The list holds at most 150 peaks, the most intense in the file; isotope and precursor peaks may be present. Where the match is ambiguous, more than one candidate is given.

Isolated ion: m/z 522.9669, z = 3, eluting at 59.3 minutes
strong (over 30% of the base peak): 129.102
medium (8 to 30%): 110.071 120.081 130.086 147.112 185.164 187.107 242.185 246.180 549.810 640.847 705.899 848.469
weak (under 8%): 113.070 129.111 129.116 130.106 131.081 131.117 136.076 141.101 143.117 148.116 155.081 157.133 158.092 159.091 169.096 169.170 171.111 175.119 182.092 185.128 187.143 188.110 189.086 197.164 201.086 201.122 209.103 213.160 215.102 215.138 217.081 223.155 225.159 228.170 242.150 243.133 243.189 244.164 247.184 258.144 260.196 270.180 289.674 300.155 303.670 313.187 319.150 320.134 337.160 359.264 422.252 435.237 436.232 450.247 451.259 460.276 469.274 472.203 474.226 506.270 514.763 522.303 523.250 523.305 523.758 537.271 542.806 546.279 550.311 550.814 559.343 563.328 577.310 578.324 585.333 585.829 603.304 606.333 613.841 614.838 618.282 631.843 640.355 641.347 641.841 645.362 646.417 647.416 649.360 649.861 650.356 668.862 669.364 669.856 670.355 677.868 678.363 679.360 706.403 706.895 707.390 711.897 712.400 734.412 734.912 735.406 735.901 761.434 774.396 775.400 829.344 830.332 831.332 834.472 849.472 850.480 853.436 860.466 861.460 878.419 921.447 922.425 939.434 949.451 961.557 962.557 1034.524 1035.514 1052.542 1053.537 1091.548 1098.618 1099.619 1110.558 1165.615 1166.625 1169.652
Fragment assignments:
147.112  y(1) +K
246.180  y(2) +V
359.264  y(3) +I
646.417  y(6) +TSV
761.434  y(7) +D
848.469  y(8) +S
961.557  y(9) +I
1098.618  y(10) +H
549.810  y(10)^2+
1169.652  y(11) +A
585.333  y(11)^2+
649.360  y(12)^2+ +Q
705.899  y(13)^2+ +L
270.180  b(2) +[Carbamidomethyl]-VL
469.274  b(4) +QA
606.333  b(5) +H
303.670  b(5)^2+
130.086  y(1)-NH3
228.170  y(2)-H2O
640.355  y(12)-H2O^2+
640.847  y(12)-NH3^2+
451.259  b(4)-H2O
1091.548  b(10)-H2O
546.279  b(10)-H2O^2+
129.102  a(1)
242.185  a(2)
169.096  internal-SV-H2O
185.164  internal-VI-CO
187.107  internal-SV
189.086  internal-TS
201.122  internal-IS
209.103  internal-AH
213.160  internal-VI
217.081  internal-DT
242.150  internal-LQ
313.187  internal-LQA
337.160  internal-QAH
450.247  internal-LQAH
110.071  immonium H
148.116  y(1) isotope
188.110  internal-SV isotope
243.189  a(2) isotope
247.184  y(2) isotope
550.311  y(10)^2+ isotope
550.814  y(10)^2+ 2nd isotope
585.829  y(11)^2+ isotope
641.347  y(12)-NH3^2+ isotope
647.416  y(6) isotope
649.861  y(12)^2+ isotope
706.403  y(13)^2+ isotope
849.472  y(8) isotope
850.480  y(8) 2nd isotope
962.557  y(9) isotope
1099.619  y(10) isotope
Best candidate: [Carbamidomethyl]-VLQAHISDTSVIVK (likely)

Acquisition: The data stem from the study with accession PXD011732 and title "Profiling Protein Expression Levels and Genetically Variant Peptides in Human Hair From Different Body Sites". Sampled organism(s): Homo sapiens. Digestion enzyme: trypsin. Instrument used: Q Exactive. Fragmentation used: HCD.